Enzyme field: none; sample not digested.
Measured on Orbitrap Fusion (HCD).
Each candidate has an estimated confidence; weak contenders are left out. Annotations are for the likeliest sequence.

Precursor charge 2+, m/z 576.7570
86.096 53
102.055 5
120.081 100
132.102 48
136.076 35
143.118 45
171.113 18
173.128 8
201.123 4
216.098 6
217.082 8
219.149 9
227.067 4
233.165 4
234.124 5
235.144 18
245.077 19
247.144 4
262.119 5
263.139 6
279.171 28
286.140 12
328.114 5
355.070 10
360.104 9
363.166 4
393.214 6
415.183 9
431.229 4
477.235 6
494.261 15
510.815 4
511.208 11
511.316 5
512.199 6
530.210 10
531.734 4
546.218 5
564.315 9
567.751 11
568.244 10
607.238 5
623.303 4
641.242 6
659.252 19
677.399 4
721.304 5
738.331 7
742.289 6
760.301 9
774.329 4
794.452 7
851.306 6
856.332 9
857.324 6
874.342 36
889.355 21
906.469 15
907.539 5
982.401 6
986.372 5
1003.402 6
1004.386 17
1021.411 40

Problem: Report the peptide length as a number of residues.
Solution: Length: 10 residues.

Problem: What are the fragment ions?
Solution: y1 132.10, y2 279.17, y3 393.21, y4 494.26, y5 623.30, y6 738.33, y8 982.40, b2 171.11, b3 286.14, b4 415.18, b5 530.21, b6 659.25, b7 760.30, b8 874.34, b9 1021.41, y4-NH3 477.24, y6-NH3 721.30, b5-H2O 512.20, b6-H2O 641.24, b7-H2O 742.29, b8-H2O 856.33, b8-NH3 857.32, b9-H2O 1003.40, b9-NH3 1004.39, a2 143.12, prec-H2O++ 567.75, prec-NH3++ 568.24, int(TN) 216.10, int(DE-CO) 217.08, int(DE-H2O) 227.07, int(NF-CO) 234.12, int(DE) 245.08, int(NF) 262.12, int(DED) 360.10, int(TNF) 363.17, imm(L/I) 86.10, imm(E) 102.06, imm(F) 120.08

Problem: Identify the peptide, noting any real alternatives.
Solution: {"GLDEDETNFL": "almost certain"}